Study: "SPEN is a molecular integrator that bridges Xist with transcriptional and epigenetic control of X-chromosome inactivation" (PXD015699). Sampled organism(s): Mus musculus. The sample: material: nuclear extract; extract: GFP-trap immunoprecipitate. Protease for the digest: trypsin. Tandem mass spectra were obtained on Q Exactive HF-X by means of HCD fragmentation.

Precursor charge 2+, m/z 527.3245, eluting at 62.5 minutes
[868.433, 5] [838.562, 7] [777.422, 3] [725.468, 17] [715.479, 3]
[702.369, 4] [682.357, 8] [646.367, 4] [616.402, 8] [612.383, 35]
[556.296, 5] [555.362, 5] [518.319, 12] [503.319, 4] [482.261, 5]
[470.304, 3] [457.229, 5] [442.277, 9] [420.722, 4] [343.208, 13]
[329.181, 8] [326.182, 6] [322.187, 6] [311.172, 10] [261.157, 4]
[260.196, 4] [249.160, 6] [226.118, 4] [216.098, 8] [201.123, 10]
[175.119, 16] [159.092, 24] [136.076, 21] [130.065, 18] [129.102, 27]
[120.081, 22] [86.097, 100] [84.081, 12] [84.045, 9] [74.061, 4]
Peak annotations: 175.119 y1 +R | 343.208 y3 +PA | 442.277 y4 +V | 555.362 y5 +L | 725.468 y7 +LG | 216.098 b2 +QS | 329.181 b3 +L | 326.182 y3-NH3 | 311.172 b3-H2O | 482.261 b5-NH3 | 518.319 prec-H2O++ | 201.123 internal SL | 84.045 Imm-Q-NH3 | 86.097 Imm-L/I
Proposed peptide: QSLLGLVPAR
Conf.: 99%
Formula: C47H84N14O13
Matched intensity: 48%
Bonds covered: 6 of 9
Source protein: Fibrosin-like 1 (Fbrsl1, A0A571BFB2)
Position in protein: 406-415
Stretches of unproven order: Q1-S2, L4-G5, P8-A9